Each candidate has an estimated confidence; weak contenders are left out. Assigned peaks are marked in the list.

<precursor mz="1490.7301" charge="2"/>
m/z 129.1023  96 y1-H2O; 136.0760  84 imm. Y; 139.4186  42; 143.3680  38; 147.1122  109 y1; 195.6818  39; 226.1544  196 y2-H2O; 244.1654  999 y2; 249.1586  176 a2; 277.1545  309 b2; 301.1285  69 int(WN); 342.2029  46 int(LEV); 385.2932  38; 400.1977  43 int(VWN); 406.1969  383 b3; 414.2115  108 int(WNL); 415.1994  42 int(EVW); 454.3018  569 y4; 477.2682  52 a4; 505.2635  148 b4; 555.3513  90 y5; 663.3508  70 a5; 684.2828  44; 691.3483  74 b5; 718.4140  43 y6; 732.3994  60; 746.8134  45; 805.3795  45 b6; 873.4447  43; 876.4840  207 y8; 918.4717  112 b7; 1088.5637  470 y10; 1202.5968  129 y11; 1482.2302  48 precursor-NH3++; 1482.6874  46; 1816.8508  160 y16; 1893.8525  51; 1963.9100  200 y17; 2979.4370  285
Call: YLEVWNLVFSEFNHNPDGTYTPLPK
Assignment confidence: secure, 99%
Lower-ranked matches: none close
Mods: none
Elemental formula: C141H198N32O40
Precursor error: +0.4 ppm
Intensity explained: 87%
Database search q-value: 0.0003
Protein: Alanine--tRNA ligase (alaS, O34526)
Measured neutral mass: 2979.446 Da

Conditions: Taxon: Bacillus subtilis subsp. subtilis str. 168. Sample details: strain: 168. Cleaved with trypsin. Measured on Q Exactive.